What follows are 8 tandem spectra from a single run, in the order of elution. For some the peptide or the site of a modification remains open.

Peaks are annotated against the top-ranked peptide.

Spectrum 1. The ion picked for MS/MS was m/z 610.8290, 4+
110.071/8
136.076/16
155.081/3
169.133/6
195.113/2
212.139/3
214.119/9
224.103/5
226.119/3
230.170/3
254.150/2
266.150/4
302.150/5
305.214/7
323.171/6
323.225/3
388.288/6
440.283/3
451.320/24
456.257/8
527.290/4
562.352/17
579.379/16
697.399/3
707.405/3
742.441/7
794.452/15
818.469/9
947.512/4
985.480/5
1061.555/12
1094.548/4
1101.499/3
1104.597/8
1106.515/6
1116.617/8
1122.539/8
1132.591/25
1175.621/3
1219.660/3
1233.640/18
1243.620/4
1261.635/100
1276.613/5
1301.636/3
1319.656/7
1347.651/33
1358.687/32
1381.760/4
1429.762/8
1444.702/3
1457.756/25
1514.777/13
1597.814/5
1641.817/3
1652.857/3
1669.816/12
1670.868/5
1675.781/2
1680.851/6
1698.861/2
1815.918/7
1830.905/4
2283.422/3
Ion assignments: imm(Y) at 136.076, internal-PVG at 254.150, tag ion at 305.214, y_1 at 451.320, y_2-NH3 at 562.352, y_2 at 579.379, y_3 at 742.441, b_4 at 818.469, b_5 at 947.512, b_6 at 1061.555, a_7 at 1104.597, b_7 at 1132.591, a_8 at 1233.640, b_8-H2O at 1243.620, b_8 at 1261.635, b_9 at 1358.687, a_10 at 1429.762, b_10 at 1457.756, b_11 at 1514.777, b_12 at 1597.814, a_13 at 1670.868, b_13-H2O at 1680.851, b_13 at 1698.861
Match: (+304.21)-LREDENAEPVGT(-18.01)TYQK(+304.21)
ID confidence: 55%
Could also be: (+304.21)-LREDENAEPVGTT(-18.01)YQK(+304.21) [35%]
The peaks do not settle the modification site.
Protein: Drebrin (Dbn1, Q07266)
Protein positions: 150-165

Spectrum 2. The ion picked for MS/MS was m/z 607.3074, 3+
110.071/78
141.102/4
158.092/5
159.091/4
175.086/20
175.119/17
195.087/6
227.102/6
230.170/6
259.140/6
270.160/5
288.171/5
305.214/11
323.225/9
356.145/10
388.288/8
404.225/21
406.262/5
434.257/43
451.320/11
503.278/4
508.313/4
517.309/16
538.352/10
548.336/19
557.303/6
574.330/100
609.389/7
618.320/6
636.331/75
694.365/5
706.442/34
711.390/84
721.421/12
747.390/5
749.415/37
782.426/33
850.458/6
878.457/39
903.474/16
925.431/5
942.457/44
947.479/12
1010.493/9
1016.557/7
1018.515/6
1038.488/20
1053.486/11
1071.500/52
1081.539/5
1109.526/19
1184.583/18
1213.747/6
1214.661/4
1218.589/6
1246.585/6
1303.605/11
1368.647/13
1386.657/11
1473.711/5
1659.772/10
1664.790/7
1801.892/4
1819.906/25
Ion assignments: imm(H) at 110.071, y_1-NH3 at 158.092, imm(W) at 159.091, y_1 at 175.119, internal-HG at 195.087, y_2-NH3 at 259.140, tag ion at 305.214, y_4 at 404.225, a_1 at 406.262, b_1 at 434.257, y_5 at 517.309, y_6-NH3 at 557.303, y_6 at 574.330, b_2-H2O at 618.320, b_2 at 636.331, y_7-NH3 at 694.365, y_7 at 711.390, a_3 at 721.421, b_3 at 749.415, y_8 at 782.426, a_4 at 850.458, b_4 at 878.457, y_9-NH3 at 925.431, y_9 at 942.457, a_5 at 1010.493, b_5 at 1038.488, y_10-H2O at 1053.486, y_10 at 1071.500, b_6 at 1109.526, y_11 at 1184.583, a_7 at 1218.589, b_7 at 1246.585, b_8 at 1303.605, y_12-H2O at 1368.647, y_12 at 1386.657, b_10 at 1473.711, precursor at 1819.906
Match: (+304.21)-EW(+15.99)IEC(+57.02)AHGIGATR
ID confidence: 90%
Calculated monoisotopic mass: 1818.9008 Da

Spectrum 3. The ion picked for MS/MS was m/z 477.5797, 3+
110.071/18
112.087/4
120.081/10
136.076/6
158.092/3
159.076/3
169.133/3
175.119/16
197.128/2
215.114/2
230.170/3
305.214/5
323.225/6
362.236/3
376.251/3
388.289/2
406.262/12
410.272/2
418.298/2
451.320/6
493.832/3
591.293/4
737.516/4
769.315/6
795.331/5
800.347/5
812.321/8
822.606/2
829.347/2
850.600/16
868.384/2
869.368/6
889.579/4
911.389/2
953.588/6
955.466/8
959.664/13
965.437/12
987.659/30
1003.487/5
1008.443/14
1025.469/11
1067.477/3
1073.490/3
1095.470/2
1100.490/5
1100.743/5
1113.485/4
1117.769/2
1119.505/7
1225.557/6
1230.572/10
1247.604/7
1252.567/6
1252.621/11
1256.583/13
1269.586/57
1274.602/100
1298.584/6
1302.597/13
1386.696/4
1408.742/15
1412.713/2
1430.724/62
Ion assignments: imm(R-NH3) at 112.087, y_1-NH3 at 158.092, y_1 at 175.119, y_2-NH3 at 215.114, tag ion at 305.214, b_1 at 406.262, y_5 at 591.293, y_7-NH3 at 812.321, y_7 at 829.347, y_8-NH3 at 911.389, b_6 at 955.466, y_9-NH3 at 1008.443, y_9 at 1025.469, precursor at 1430.724
Match: (+304.21)-TPVSEDMLGR with a sodium ion in place of a proton (+21.982 Da); the site is not settled
ID confidence: 40%
Could also be: anything else [60%]

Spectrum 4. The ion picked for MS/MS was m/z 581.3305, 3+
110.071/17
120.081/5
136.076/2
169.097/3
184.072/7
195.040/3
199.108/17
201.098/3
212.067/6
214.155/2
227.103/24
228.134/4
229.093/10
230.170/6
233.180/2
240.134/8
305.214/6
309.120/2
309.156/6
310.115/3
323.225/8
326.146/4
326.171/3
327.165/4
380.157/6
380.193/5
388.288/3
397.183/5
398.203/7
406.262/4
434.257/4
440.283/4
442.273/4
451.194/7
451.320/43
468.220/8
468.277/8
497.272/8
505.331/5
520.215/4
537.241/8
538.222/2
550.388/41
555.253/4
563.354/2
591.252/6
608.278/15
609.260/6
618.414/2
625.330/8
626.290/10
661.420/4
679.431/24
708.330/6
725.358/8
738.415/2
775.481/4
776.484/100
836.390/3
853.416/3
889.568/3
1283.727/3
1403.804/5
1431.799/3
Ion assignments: internal-PA at 169.097, internal-PE-CO at 199.108, a_2 at 201.098, b_2-NH3 at 212.067, internal-PE at 227.103, internal-VQ at 228.134, b_2 at 229.093, internal-PAA at 240.134, tag ion at 305.214, b_3-NH3 at 309.120, b_3 at 326.146, internal-PEV at 326.171, internal-PAAS at 327.165, b_4-NH3 at 380.157, b_4 at 397.183, internal-PAASA at 398.203, b_5-NH3 at 451.194, y_1 at 451.320, b_5 at 468.220, internal-PAASAV at 497.272, b_6-H2O at 537.241, b_6-NH3 at 538.222, y_2 at 550.388, b_6 at 555.253, b_7-H2O at 608.278, b_7-NH3 at 609.260, b_7 at 626.290, y_3-H2O at 661.420, y_3 at 679.431, b_8-NH3 at 708.330, b_8 at 725.358, y_4 at 776.484, b_9-NH3 at 836.390, b_9 at 853.416, y_5 at 889.568
Match: NNPAASAVQIPEVK(+304.21)
ID confidence: 99%
Calculated monoisotopic mass: 1740.9695 Da
Protein: Zinc finger RNA-binding protein (Zfr, Q562A2)
Protein positions: 527-540

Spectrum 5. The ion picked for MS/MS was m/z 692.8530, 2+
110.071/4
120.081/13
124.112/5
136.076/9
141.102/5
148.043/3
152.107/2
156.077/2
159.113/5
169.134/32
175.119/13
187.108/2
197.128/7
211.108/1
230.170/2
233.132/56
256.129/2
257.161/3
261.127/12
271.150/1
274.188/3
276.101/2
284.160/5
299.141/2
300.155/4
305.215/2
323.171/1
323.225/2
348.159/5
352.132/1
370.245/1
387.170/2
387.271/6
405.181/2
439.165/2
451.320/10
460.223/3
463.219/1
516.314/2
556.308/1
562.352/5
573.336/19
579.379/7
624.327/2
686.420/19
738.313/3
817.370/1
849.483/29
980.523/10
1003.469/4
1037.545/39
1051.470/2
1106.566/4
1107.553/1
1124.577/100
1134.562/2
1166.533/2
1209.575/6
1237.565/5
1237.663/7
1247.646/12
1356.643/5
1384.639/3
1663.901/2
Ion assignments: imm(Y) at 136.076, y_1 at 175.119, b_2-CH4SO at 197.128, a_2 at 233.132, y_2-NH3 at 257.161, b_2 at 261.127, y_2 at 274.188, internal-SGM at 276.101, b_3-CH4SO at 284.160, internal-LGE at 300.155, b_3 at 348.159, internal-GMY at 352.132, y_3-NH3 at 370.245, b_4-H2O at 387.170, y_3 at 387.271, b_4 at 405.181, internal-SGMY at 439.165, internal-YLGE at 463.219, y_4 at 516.314, y_5-NH3 at 556.308, y_5 at 573.336, y_6 at 686.420, y_7 at 849.483, y_8 at 980.523, y_9 at 1037.545, y_10-H2O at 1106.566, y_10-NH3 at 1107.553, y_10 at 1124.577, y_11 at 1237.663
Match: M(+15.99)ISGMYLGEIVR
ID confidence: 99%
Calculated monoisotopic mass: 1383.6890 Da

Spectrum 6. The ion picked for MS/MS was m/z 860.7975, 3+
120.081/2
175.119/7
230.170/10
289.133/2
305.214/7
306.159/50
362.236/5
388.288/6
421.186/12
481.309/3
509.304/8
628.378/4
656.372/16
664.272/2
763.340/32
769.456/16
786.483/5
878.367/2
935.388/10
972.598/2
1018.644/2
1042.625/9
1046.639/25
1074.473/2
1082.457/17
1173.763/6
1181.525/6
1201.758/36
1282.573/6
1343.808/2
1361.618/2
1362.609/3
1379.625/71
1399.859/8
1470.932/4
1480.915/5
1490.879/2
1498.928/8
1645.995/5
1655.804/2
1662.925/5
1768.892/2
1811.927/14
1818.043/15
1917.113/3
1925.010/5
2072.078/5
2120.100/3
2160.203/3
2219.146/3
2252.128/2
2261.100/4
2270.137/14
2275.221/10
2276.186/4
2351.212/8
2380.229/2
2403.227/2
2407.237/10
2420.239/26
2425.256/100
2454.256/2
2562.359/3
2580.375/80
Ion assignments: imm(F) at 120.081, y_1 at 175.119, y_2-NH3 at 289.133, tag ion at 305.214, y_2 at 306.159, b_1 at 362.236, y_3 at 421.186, a_2 at 481.309, b_2 at 509.304, a_3 at 628.378, b_3 at 656.372, y_5 at 664.272, y_6 at 763.340, b_4 at 769.456, y_7 at 878.367, y_8 at 935.388, y_9 at 1082.457, a_5 at 1173.763, y_10 at 1181.525, b_5 at 1201.758, y_11 at 1282.573, y_12-H2O at 1361.618, y_12-NH3 at 1362.609, y_12 at 1379.625, b_7 at 1399.859, a_8 at 1470.932, b_8-H2O at 1480.915, b_8 at 1498.928, b_9 at 1645.995, y_13 at 1811.927, b_11 at 1818.043, b_12 at 1917.113, y_14 at 1925.010, y_15 at 2072.078, b_14 at 2160.203, y_16 at 2219.146, b_15 at 2275.221, precursor at 2580.375
Match: (+304.21)-GFFIK(+304.21)PTVFGN(+0.98)VQDDMR
ID confidence: 99%
Calculated monoisotopic mass: 2579.3703 Da
Protein: Aldehyde dehydrogenase X, mitochondrial (Aldh1b1, Q66HF8)
Protein positions: 397-413

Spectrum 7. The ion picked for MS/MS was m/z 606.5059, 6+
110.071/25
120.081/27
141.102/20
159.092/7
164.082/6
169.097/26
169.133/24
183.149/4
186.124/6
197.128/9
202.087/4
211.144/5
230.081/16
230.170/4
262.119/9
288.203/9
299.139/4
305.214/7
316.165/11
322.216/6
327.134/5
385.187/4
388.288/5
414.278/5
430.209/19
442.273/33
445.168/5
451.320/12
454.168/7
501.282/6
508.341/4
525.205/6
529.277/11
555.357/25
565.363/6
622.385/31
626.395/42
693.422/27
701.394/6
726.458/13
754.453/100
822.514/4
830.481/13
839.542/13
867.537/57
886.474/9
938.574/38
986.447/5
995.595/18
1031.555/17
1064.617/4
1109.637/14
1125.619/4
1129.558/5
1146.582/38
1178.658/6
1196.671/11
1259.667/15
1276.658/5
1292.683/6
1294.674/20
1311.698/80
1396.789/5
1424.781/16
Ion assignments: imm(H) at 110.071, imm(F) at 120.081, internal-PA-CO at 141.102, internal-PA at 169.097, internal-PV-CO at 169.133, internal-LP-CO at 183.149, internal-PV at 197.128, internal-LP at 211.144, internal-FN at 262.119, tag ion at 305.214, internal-PAF at 316.165, a_1 at 414.278, internal-PAFN at 430.209, b_1 at 442.273, y_1 at 451.320, internal-PAFNV at 529.277, b_2 at 555.357, y_2 at 565.363, y_3 at 622.385, b_3 at 626.395, y_4 at 693.422, a_4 at 726.458, b_4 at 754.453, y_5 at 830.481, a_5 at 839.542, b_5 at 867.537, b_6 at 938.574, b_7 at 995.595, y_8 at 1031.555, b_8 at 1109.637, y_9-NH3 at 1129.558, y_9 at 1146.582, b_9-H2O at 1178.658, b_9 at 1196.671, y_10 at 1259.667, b_10-NH3 at 1294.674, b_10 at 1311.698, a_11 at 1396.789, b_11 at 1424.781
Match: (+304.21)-HIAQLAGNSDLILPVPAFNVIN(+0.98)GGSHAGNK(+304.21)
ID confidence: 98%
Calculated monoisotopic mass: 3632.9924 Da
Protein: Gamma-enolase (Eno2, P07323)
Protein positions: 133-162

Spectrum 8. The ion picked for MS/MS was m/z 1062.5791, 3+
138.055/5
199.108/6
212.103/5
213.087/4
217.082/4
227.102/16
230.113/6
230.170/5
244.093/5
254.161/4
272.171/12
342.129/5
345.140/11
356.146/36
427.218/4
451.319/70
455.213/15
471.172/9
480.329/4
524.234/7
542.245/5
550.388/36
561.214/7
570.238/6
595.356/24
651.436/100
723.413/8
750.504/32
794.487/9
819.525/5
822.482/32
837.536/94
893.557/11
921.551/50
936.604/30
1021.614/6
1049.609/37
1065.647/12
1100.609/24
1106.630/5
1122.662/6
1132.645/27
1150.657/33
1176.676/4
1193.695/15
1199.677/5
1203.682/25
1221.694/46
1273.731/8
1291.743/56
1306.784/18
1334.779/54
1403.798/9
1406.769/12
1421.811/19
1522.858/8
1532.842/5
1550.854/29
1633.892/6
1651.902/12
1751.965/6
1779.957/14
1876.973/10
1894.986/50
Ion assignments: internal-PE-CO at 199.108, internal-QT-H2O at 212.103, internal-DP at 213.087, internal-SE at 217.082, internal-PE at 227.102, internal-QT at 230.113, internal-DQ at 244.093, b_2 at 254.161, internal-DPE at 342.129, internal-TQD at 345.140, internal-PEE at 356.146, y_1 at 451.319, internal-PEEV at 455.213, internal-DPEE at 471.172, b_4 at 480.329, internal-PEEVS at 542.245, y_2 at 550.388, b_5 at 595.356, y_3 at 651.436, b_6 at 723.413, y_4 at 750.504, a_7 at 794.487, y_5-H2O at 819.525, b_7 at 822.482, y_5 at 837.536, a_8 at 893.557, b_8 at 921.551, y_6 at 936.604, a_9 at 1021.614, b_9 at 1049.609, y_7 at 1065.647, a_10 at 1122.662, b_10-H2O at 1132.645, b_10 at 1150.657, y_8-H2O at 1176.676, a_11 at 1193.695, b_11-H2O at 1203.682, b_11 at 1221.694, y_9-H2O at 1273.731, y_9 at 1291.743, a_12 at 1306.784, b_12 at 1334.779, b_13-H2O at 1403.798, y_10 at 1406.769, b_13 at 1421.811, a_14 at 1522.858, b_14-H2O at 1532.842, b_14 at 1550.854, b_15-H2O at 1633.892, b_15 at 1651.902, a_16 at 1751.965, b_16 at 1779.957, b_17-H2O at 1876.973, b_17 at 1894.986
Match: RPLIDQVVQTALSETQDPEEVSVTVK(+304.21)
ID confidence: 99%
Calculated monoisotopic mass: 3184.7152 Da
Protein: Clathrin heavy chain 1 (Cltc, P11442)
Protein positions: 968-993

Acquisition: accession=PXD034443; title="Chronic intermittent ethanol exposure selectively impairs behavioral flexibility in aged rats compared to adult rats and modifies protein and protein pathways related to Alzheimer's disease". The sample was obtained from Rattus norvegicus. Experimental condition: material: hippocampus; time: young adult (8 weeks old at start); tmt mix: ethanol gavage and water gavage rats; fraction: 18. Peptides were generated by digestion with trypsin. Instrument = Q Exactive HF.